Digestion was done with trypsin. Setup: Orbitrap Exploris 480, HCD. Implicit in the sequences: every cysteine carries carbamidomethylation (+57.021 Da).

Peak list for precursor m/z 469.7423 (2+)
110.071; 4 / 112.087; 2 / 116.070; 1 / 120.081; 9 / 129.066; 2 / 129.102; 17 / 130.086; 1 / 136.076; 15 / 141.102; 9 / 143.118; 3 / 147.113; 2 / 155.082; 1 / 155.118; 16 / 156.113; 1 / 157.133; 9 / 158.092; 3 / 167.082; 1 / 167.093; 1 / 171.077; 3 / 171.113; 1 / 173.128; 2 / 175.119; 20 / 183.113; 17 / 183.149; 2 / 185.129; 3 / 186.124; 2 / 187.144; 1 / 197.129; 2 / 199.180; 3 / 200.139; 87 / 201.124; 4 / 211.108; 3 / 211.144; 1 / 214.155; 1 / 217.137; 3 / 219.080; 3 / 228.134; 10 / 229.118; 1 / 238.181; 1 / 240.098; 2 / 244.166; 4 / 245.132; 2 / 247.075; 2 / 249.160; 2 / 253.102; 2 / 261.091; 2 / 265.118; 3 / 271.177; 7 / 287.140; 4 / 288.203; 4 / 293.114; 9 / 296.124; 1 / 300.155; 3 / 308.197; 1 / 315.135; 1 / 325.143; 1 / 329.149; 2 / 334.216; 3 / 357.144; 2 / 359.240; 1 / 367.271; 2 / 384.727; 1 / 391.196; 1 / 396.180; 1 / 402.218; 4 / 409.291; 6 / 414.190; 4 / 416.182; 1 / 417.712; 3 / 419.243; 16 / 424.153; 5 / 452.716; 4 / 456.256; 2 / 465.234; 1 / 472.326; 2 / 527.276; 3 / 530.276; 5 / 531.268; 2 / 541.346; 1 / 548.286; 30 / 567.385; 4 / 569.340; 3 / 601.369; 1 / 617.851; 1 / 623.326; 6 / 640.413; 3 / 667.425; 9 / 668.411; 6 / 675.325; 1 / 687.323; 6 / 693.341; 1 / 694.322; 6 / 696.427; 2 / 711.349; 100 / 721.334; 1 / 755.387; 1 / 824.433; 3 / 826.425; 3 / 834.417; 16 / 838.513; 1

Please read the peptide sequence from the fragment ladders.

The uncharged mass of the precursor at m/z 469.7423 (2+) is 937.470 Da.

y ions read from the C-terminal end; the starting point is water plus a proton (19.018):
y1 175.119: +156.101 = R
y2 288.203: +113.084 = L/I
y3 419.243: +131.040 = M
y4 548.286: +129.043 = E
y5 711.349: +163.063 = Y
y6 824.433: +113.084 = L/I
Subtract the last y ion from the whole peptide (MH+): 114.04 = N

b series from the N-terminal end, starting value H+ (1.007):
b2 228.134: +227.127 = possibly A + R, or L/I + N, or Q + V
b3 391.196: +163.062 = Y

The peptide that matches is NIYEMIR, with a calculated mass of 937.469 Da. The masses do not tell L from I, so that choice is not read from the ladders.

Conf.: 0.99
Peak annotations: y1 = 175.12 | y2 = 288.20 | y3 = 419.24 | y4 = 548.29 | y5 = 711.35 | y6 = 824.43 | b2 = 228.13 | b3 = 391.20 | y1-NH3 = 158.09 | y2-NH3 = 271.18 | y3-NH3 = 402.22 | y4-H2O = 530.28 | y5-H2O = 693.34 | y5-NH3 = 694.32 | b2-NH3 = 211.11 | a2 = 200.14 | int MI-CO = 217.14 | int MI = 245.13 | int EM = 261.09 | int YE-CO = 265.12 | int YE = 293.11 | int YEM = 424.15 | immonium R-NH3 = 112.09 | immonium Y = 136.08